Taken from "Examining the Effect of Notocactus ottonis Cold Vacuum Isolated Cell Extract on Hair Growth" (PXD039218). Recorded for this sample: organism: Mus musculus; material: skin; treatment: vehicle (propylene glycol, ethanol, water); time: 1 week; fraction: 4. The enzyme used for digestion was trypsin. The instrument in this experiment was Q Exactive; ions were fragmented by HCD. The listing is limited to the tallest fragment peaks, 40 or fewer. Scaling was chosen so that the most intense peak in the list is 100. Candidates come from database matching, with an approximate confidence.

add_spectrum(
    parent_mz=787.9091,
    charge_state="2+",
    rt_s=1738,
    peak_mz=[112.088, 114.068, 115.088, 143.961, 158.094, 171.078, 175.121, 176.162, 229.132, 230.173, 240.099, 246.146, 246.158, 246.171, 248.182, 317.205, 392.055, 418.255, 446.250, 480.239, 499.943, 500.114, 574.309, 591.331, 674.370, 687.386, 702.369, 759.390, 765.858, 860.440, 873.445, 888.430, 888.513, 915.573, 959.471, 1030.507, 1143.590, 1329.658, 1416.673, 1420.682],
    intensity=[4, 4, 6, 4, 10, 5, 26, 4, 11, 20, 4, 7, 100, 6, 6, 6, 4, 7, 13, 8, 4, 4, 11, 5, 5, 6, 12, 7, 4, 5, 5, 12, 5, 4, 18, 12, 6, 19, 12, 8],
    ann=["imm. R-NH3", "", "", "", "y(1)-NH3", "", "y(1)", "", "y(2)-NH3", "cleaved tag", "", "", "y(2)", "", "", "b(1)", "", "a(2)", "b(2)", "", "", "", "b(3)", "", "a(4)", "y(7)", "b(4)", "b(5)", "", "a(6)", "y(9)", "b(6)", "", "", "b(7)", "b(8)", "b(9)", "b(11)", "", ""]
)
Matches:
1) (tmt)-SEQQGEAALADAR: high, 99%
PTMs: a TMT 6/10/11-plex tag on the N-terminus
Elemental formula: C61[13C]4H108N19[15N]O25
Calculated mass: 1573.7899 Da
Mass error: +8.7 ppm
Intensity explained: 76%
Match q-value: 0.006
Termini: one end was not made by the enzyme
Order taken from the database: A10-D11